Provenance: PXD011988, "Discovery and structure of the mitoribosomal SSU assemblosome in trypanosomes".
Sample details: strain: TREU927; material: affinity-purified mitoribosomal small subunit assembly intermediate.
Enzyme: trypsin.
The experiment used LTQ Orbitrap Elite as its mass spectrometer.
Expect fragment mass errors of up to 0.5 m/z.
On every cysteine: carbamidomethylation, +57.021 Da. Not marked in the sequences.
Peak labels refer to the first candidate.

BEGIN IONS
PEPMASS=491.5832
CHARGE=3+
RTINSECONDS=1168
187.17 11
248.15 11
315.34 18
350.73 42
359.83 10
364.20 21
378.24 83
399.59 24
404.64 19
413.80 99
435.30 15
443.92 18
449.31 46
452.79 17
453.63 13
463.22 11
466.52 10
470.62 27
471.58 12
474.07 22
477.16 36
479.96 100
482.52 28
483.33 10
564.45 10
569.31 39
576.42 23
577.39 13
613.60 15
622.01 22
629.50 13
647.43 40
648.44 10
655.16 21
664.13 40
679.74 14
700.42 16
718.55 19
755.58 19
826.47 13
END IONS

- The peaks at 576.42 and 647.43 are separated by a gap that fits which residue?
  The gap comes to 71.01. The residue that fits is alanine (A), residue mass 71.04.

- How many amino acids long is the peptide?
  Residue count: 13.

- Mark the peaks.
  248.15  y2 +TK
576.42  y5 +TQV
647.43  y6 +A
718.55  y7 +A
359.83  y7(2+)
452.79  y8(2+) +W
569.31  b5
378.24  b6(2+) +W
826.47  b7 +A
413.80  b7(2+)
449.31  b8(2+) +A
613.60  b11(2+) +TQV
664.13  b12(2+) +T
700.42  y7-18
443.92  y8-18(2+)
648.44  y6 iso1

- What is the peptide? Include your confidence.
  CHGTLWAATQVTK
Probability: 99%

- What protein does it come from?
  Uncharacterized protein (Tb11.01.6285, Q381W9), residues 21 to 33.

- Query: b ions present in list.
  b5, b6, b7, b8, b11 and b12.

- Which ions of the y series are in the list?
  y2, y5, y6, y7 and y8.

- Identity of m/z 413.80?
  Peak m/z 413.80 -> b7(2+): the first 7 residues (CHGTLWA), charge 2+.